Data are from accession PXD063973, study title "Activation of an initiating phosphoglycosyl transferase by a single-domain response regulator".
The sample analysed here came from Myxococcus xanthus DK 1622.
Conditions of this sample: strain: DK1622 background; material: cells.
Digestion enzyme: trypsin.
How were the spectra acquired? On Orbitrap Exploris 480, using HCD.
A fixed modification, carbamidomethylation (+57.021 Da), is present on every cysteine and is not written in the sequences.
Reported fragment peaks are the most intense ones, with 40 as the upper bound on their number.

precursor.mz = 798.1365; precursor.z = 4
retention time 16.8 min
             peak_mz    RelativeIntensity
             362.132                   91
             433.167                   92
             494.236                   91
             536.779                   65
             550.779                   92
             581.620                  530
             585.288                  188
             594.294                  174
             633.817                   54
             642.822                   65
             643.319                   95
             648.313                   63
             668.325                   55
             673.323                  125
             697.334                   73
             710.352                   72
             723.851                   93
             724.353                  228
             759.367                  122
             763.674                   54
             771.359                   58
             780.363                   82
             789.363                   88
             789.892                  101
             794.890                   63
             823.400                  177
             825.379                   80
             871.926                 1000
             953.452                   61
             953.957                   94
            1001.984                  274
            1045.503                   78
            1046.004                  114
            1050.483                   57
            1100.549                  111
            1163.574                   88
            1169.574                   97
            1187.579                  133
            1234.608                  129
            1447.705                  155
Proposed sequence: VETHNHPTAISPYPGAATGAGGEIRDEGATGR - 90%
Modified residues: none
Calculated mass: 3188.5235 Da
Error: -2.1 ppm
Share of listed intensity explained: 82%
Bonds covered: 10 of 31
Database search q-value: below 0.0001
From protein: Phosphoribosylformylglycinamidine synthase (purL, Q1D9V4)
Position in protein: 296-327
Species: Myxococcus xanthus
Neutral mass: 3188.517 Da
Order taken from the database: V1-A9, G19-R32
Fragment ions: 494.236 (b9++), 550.779 (b10++), 581.620 (y19+++), 585.288 (b11-H2O++), 594.294 (b11++), 633.817 (b12-H2O++), 642.822 (b12++), 643.319 (b12++ 13C), 668.325 (y21+++), 673.323 (y14++), 697.334 (y22+++), 723.851 (y15++), 724.353 (b13++), 759.367 (y16++), 794.890 (y17++), 823.400 (y18++), 871.926 (y19++), 953.452 (y20++), 953.957 (y20++ 13C), 1001.984 (y21++), 1045.503 (y22++), 1046.004 (y22++ 13C), 1100.549 (b10+), 1169.574 (b11-H2O+), 1187.579 (b11+), 1234.608 (b25-NH3++), 1447.705 (b13+)